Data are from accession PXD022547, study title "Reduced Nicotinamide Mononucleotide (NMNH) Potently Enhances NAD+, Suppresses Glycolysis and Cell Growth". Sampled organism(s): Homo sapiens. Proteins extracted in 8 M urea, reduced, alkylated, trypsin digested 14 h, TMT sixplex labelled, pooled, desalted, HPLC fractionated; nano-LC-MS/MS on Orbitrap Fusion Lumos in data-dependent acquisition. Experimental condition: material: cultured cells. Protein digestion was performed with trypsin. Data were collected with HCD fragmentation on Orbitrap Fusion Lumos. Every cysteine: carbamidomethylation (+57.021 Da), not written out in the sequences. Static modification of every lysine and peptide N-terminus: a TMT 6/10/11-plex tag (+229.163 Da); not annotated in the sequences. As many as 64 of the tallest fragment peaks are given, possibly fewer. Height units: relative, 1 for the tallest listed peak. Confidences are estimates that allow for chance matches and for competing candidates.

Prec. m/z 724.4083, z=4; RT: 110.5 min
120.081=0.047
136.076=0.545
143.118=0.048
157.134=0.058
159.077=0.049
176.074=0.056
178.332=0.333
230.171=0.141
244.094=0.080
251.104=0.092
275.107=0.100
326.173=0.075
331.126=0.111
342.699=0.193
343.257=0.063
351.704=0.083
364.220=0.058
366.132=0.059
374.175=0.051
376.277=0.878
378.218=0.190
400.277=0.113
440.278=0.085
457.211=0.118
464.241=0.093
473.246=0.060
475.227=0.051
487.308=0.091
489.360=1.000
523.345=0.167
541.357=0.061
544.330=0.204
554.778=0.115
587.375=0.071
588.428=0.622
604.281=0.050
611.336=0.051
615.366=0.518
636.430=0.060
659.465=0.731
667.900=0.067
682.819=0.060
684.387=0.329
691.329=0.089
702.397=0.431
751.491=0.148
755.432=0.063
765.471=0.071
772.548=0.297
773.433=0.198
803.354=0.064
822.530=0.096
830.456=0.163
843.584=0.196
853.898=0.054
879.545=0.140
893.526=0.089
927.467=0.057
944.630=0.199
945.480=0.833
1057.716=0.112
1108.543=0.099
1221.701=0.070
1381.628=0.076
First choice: AVSGASAGDYSDAIETLLTAIAVIK
Confidence: very high
Modified residues: only the fixed ones
Calculated mass: 2893.6054 Da
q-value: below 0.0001
From protein: Cleavage and polyadenylation specificity factor subunit 7 (CPSF7, Q8N684)
Location: 355-379
Measured neutral mass: 2893.604 Da
Stretches of unproven order: A1-V2, S11-A13, I14-E15, T16-L17
Explained peaks:
120.081=0.047 <none>
136.076=0.545 <imm Y>
143.118=0.048 <none>
157.134=0.058 <none>
159.077=0.049 <int. AS>
176.074=0.056 <none>
178.332=0.333 <none>
230.171=0.141 <intact tag>
244.094=0.080 <int. AGD>
251.104=0.092 <int. YS>
275.107=0.100 <none>
326.173=0.075 <none>
331.126=0.111 <int. SAGD>
342.699=0.193 <none>
343.257=0.063 <none>
351.704=0.083 <none>
364.220=0.058 <none>
366.132=0.059 <int. DYS>
374.175=0.051 <none>
376.277=0.878 <y1>
378.218=0.190 <none>
400.277=0.113 <b2>
440.278=0.085 <none>
457.211=0.118 <none>
464.241=0.093 <none>
473.246=0.060 <none>
475.227=0.051 <none>
487.308=0.091 <b3>
489.360=1.000 <y2>
523.345=0.167 <none>
541.357=0.061 <none>
544.330=0.204 <b4>
554.778=0.115 <none>
587.375=0.071 <a5>
588.428=0.622 <y3>
604.281=0.050 <none>
611.336=0.051 <none>
615.366=0.518 <b5>
636.430=0.060 <y10 2+>
659.465=0.731 <y4>
667.900=0.067 <none>
682.819=0.060 <none>
684.387=0.329 <b6-H2O>
691.329=0.089 <none>
702.397=0.431 <b6>
751.491=0.148 <none>
755.432=0.063 <b7-H2O>
765.471=0.071 <none>
772.548=0.297 <y5>
773.433=0.198 <b7>
803.354=0.064 <none>
822.530=0.096 <none>
830.456=0.163 <b8>
843.584=0.196 <y6>
853.898=0.054 <none>
879.545=0.140 <none>
893.526=0.089 <none>
927.467=0.057 <b9-H2O>
944.630=0.199 <y7>
945.480=0.833 <b9>
1057.716=0.112 <y8>
1108.543=0.099 <b10>
1221.701=0.070 <none>
1381.628=0.076 <b13>